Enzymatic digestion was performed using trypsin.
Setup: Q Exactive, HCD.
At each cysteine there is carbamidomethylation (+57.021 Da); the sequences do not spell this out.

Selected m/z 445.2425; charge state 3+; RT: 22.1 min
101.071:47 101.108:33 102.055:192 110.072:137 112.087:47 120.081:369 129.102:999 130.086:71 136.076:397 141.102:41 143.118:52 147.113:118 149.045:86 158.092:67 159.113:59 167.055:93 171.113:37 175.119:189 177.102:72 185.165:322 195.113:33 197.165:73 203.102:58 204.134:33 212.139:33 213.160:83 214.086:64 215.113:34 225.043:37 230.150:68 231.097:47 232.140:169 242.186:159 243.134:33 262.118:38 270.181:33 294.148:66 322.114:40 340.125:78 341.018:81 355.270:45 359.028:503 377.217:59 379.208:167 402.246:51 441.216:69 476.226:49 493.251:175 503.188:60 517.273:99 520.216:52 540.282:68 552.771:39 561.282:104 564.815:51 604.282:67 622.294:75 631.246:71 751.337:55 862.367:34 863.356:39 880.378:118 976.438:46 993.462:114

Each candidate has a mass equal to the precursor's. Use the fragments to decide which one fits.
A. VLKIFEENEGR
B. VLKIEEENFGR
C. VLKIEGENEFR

B

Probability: 99%
What each peak is: 120.081 [imm(F)] | 185.165 [a2] | 102.055 [imm(E)] | 175.119 [y1] | 493.251 [y4] | 232.140 [y2] | 379.208 [y3] | 880.378 [y7] | 993.462 [y8] | 561.282 [y9^2+] | 213.160 [b2] | 622.294 [y5] | 158.092 [y1-NH3] | 604.282 [y5-H2O] | 751.337 [y6] | 476.226 [y4-NH3] | 112.087 [imm(R-NH3)] | 976.438 [y8-NH3] | 355.270 [int. LKI] | 863.356 [y7-NH3] | 552.771 [y9-NH3^2+] | 215.113 [y2-NH3] | 862.367 [y7-H2O] | 101.108 [imm(K)]
Probably mixed in: DSHYQVYFM[Oxidation]K (3+), giving 147.113 [y1] | 294.148 [y2] | 340.125 [b3] | 441.216 [y3] | 503.188 [b4] | 631.246 [b5]